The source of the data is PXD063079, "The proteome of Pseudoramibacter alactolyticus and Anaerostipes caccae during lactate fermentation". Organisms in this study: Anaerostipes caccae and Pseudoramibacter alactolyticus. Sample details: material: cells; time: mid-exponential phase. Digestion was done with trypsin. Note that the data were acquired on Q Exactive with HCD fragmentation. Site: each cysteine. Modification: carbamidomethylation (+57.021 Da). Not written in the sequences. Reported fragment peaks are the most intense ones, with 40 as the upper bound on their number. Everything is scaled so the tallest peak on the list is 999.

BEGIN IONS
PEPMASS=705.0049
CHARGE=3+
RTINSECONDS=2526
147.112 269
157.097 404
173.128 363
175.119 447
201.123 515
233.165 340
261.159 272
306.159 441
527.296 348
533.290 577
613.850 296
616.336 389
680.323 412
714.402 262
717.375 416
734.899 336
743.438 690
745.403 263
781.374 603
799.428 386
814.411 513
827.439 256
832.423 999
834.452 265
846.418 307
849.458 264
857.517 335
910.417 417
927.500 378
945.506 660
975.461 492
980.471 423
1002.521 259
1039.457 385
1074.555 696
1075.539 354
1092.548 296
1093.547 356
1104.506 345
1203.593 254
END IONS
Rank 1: KPYLNESLEEETM[Oxidation]NIMR, probability 99%
Modified residues: oxidation on M13; Elemental formula: C89H145N23O32S2; Theoretical neutral mass: 2111.9867 Da; Precursor error: +2.9 ppm; Cleavages seen: 10 of 16; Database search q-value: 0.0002; From protein: Glycolate oxidase, subunit GlcD (ANACAC_01353, B0MCR1); Residues: 431-447; Measured neutral mass: 2111.993 Da
Ion assignments: [(175.12, "y1"), (306.16, "y2"), (533.29, "y4"), (680.32, "y5"), (781.37, "y6"), (910.42, "y7"), (1039.46, "y8"), (616.34, "b5"), (832.42, "b7"), (945.51, "b8"), (1074.56, "b9"), (1203.59, "b10"), (717.38, "y6-CH4SO"), (846.42, "y7-CH4SO"), (975.46, "y8-CH4SO"), (1104.51, "y9-CH4SO"), (814.41, "b7-H2O"), (927.50, "b8-H2O"), (173.13, "int(SL-CO)"), (201.12, "int(SL)")]